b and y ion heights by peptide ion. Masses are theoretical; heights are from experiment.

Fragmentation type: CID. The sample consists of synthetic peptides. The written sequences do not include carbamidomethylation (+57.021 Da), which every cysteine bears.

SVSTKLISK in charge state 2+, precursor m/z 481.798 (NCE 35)
147.113[2](y1) 187.108[16](b2) 234.145[8](y2) 274.140[2](b3) 347.229[5](y3)
375.187[1](b4) 388.747[100](y7++) 438.282[6](y8++) 460.313[10](y4) 503.282[1](b5)
588.408[6](y5) 616.366[5](b6) 689.456[10](y6) 729.451[8](b7) 776.488[84](y7)
816.483[4](b8)

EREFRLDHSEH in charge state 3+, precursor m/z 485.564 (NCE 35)
156.077[19](y1) 285.119[3](y2) 286.151[3](b2) 359.685[4](b5++) 369.164[2](y6++)
372.151[100](y3) 415.194[14](b3) 416.227[4](b6++) 447.215[2](y7++) 473.741[64](b7++)
509.210[16](y4) 520.749[13](y8++) 542.270[9](b8++) 562.262[2](b4) 585.270[12](y9++)
624.237[3](y5) 650.307[68](b10++) 737.321[2](y6) 946.474[5](b7)

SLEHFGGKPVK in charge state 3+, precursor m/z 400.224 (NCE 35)
147.113[1](y1) 201.123[9](b2) 343.234[3](y3) 366.724[4](y7++) 428.719[1](b8++)
435.253[14](y8++) 467.225[1](b4) 499.775[100](y9++) 526.780[7](b10++) 556.317[9](y10++)
585.372[3](y6) 732.440[4](y7)

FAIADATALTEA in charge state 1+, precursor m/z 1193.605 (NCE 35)
518.261[2](b5) 589.298[4](b6) 605.314[4](y6) 676.351[4](y7) 690.346[20](b7)
761.383[45](b8) 791.378[2](y8) 862.415[14](y9) 874.467[96](b9) 975.499[61](y10)
1046.536[2](y11) 1104.557[100](b11)

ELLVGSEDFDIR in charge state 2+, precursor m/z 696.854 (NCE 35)
243.134[8](b2) 288.203[7](y2) 356.218[15](b3) 403.230[4](y3) 441.204[2](y7++)
455.286[12](b4) 512.308[4](b5) 519.249[11](y9++) 550.298[6](y4) 575.791[15](y10++)
599.340[4](b6) 632.333[3](y11++) 665.325[13](y5) 728.383[3](b7) 794.368[9](y6)
843.409[1](b8) 881.400[15](y7) 938.421[100](y8) 990.478[3](b9) 1037.490[28](y9)
1105.505[8](b10) 1150.574[6](y10) 1218.589[3](b11)

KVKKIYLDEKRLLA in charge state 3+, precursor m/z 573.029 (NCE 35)
228.171[3](b2) 242.684[3](b4++) 299.226[2](b5++) 300.713[8](y5++) 316.223[1](y3)
356.266[22](b3) 365.235[19](y6++) 380.758[4](b6++) 422.748[2](y7++) 437.300[7](b7++)
472.324[11](y4) 479.290[17](y8++) 484.361[100](b4) 494.813[12](b8++) 559.334[7](b9++)
597.445[2](b5) 600.419[9](y5) 617.364[8](y10++) 623.382[2](b10++) 681.411[15](y11++)
701.432[8](b11++) 729.462[12](y6) 745.459[66](y12++) 757.974[3](b12++) 760.508[3](b6)
794.993[66](y13++) 814.517[6](b13++) 844.489[12](y7) 873.592[3](b7) 957.573[7](y8)
988.619[10](b8) 1120.636[2](y9) 1233.720[2](y10)

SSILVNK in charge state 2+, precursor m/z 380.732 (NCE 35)
147.113[16](y1) 175.071[35](b2) 261.156[9](y2) 288.155[19](b3) 293.700[25](y5++)
337.216[4](y6++) 360.224[39](y3) 401.239[21](b4) 473.308[75](y4) 500.308[11](b5)
586.392[100](y5) 614.351[2](b6) 673.424[4](y6)

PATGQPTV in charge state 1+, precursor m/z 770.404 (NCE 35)
219.134[2](y2) 270.145[3](b3) 316.187[17](y3) 327.166[5](b4) 455.225[100](b5)
501.267[4](y5) 552.278[6](b6) 602.314[10](y6) 653.325[22](b7)

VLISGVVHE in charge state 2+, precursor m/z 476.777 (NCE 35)
213.160[46](b2) 285.119[4](y2) 326.244[14](b3) 370.701[15](y7++) 384.188[6](y3)
403.250[2](b8++) 413.276[11](b4) 427.243[2](y8++) 483.256[3](y4) 540.278[22](y5)
569.366[4](b6) 627.310[52](y6) 668.434[2](b7) 740.394[100](y7) 805.493[2](b8)
853.478[3](y8)

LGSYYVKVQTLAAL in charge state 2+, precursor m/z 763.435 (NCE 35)
274.176[9](y3) 387.260[7](y4) 421.208[5](b4) 422.269[2](y8++) 455.755[5](b8++)
471.803[5](y9++) 488.308[18](y5) 553.334[7](y10++) 570.308[28](b10++) 584.271[28](b5)
616.366[16](y6) 626.850[16](b11++) 634.866[9](y11++) 662.369[100](b12++) 678.382[7](y12++)
683.340[89](b6) 697.888[77](b13++) 706.893[9](y13++) 715.435[12](y7) 811.435[28](b7)
843.530[40](y8) 910.503[26](b8) 942.598[42](y9) 1038.562[54](b9) 1105.662[19](y10)
1139.609[19](b10) 1252.694[40](b11) 1268.725[4](y11) 1323.731[19](b12)

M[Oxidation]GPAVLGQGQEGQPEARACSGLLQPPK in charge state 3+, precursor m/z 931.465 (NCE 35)
341.218[6](y3) 373.154[3](b4) 469.277[1](y4) 472.222[8](b5) 582.361[2](y5)
585.307[8](b6) 642.328[1](b7) 649.356[4](y12++) 713.877[1](y13++) 752.466[2](y7)
762.404[28](y14++) 770.387[4](b8) 826.433[2](y15++) 827.408[4](b9) 839.499[3](y8)
854.944[14](y16++) 861.915[2](b17++) 897.434[3](b18++) 919.465[10](y17++) 955.467[2](b10)
977.449[2](b19++) 983.494[5](y18++) 999.529[2](y9) 1012.005[28](y19++) 1049.476[1](b21++)
1070.566[3](y10) 1076.034[6](y20++) 1084.509[4](b11) 1104.545[94](y21++) 1106.018[21](b22++)
1141.531[2](b12) 1161.087[100](y22++) 1162.560[25](b23++) 1210.621[18](y23++) 1226.667[13](y11)
1246.140[4](y24++) 1269.589[7](b13) 1275.115[2](b25++) 1294.666[4](y25++) 1297.704[2](y12)
1323.177[2](y26++) 1323.642[3](b26++) 1523.800[1](y14)

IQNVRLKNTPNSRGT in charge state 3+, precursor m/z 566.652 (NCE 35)
242.150[14](b2) 316.162[10](y6++) 356.193[4](b3) 366.685[3](y7++) 420.220[3](y4)
426.774[14](b7++) 455.261[3](b4) 483.796[16](b8++) 487.754[4](y9++) 534.263[33](y5)
544.296[4](y10++) 611.362[17](b5) 622.347[12](y11++) 631.316[72](y6) 671.881[8](y12++)
724.446[6](b6) 728.903[100](y13++) 732.363[15](y7) 789.945[3](b14++) 792.932[41](y14++)
846.406[21](y8) 852.541[13](b7) 966.584[2](b8) 1067.632[2](b9)

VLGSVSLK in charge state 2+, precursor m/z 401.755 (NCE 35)
213.160[34](b2) 352.221[2](y7++) 446.297[1](y4) 533.329[1](y5) 590.351[100](y6)
703.435[8](y7)